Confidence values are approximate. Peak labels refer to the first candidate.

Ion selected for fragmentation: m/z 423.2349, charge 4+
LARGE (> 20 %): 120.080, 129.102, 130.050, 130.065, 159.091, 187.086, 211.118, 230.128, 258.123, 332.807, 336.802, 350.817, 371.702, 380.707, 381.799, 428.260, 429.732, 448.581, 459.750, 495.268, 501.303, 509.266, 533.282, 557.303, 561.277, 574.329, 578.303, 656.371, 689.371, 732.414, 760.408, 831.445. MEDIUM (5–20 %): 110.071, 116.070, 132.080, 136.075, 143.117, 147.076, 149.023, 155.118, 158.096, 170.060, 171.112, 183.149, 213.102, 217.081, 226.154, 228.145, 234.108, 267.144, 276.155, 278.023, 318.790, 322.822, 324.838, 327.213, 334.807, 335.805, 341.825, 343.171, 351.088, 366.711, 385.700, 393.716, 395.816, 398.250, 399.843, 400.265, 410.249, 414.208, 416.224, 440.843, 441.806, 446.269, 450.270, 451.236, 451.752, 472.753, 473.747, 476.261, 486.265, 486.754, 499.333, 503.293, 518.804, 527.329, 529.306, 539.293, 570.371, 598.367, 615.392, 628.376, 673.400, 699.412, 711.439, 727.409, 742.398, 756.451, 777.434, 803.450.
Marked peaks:
557.303	y5-NH3
574.329	y5
159.091	W immonium
689.371	b6
760.408	b7
561.277	b5
380.707	b7++
371.702	b7-H2O++
130.050	y1-NH3
533.282	a5
428.260	int. ARLS
509.266	b9++
732.414	a7
120.080	F immonium
448.581	b12+++
656.371	y6-NH3
486.265	y4-NH3
343.171	b3
473.747	b8++
398.250	int. AVAR
147.076	y1
742.398	b7-H2O
414.208	b4
673.400	y6
727.409	y7-NH3
503.293	y4
234.108	y2
217.081	y2-NH3
327.213	int. VAR
Proposed peptides:
- GERAFKAWAVARLSQ, 99%
Mods: none; Formula: C76H120N24O20; Theoretical neutral mass: 1688.9111 Da; Error: -0.3 ppm; Matched intensity: 43%; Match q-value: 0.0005; Order not shown by the fragments: G1-R3

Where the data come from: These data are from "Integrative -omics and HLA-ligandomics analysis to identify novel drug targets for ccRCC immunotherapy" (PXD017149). The sample was prepared from Homo sapiens. Conditions of this sample: material: tumor tissue; clinical group: clear cell renal cell carcinoma; extract: HLA class II peptides (Tü39 and L243 immunoprecipitation). A protease was not used on the sample before the peptides were measured. How were the spectra acquired? On LTQ Orbitrap, using HCD.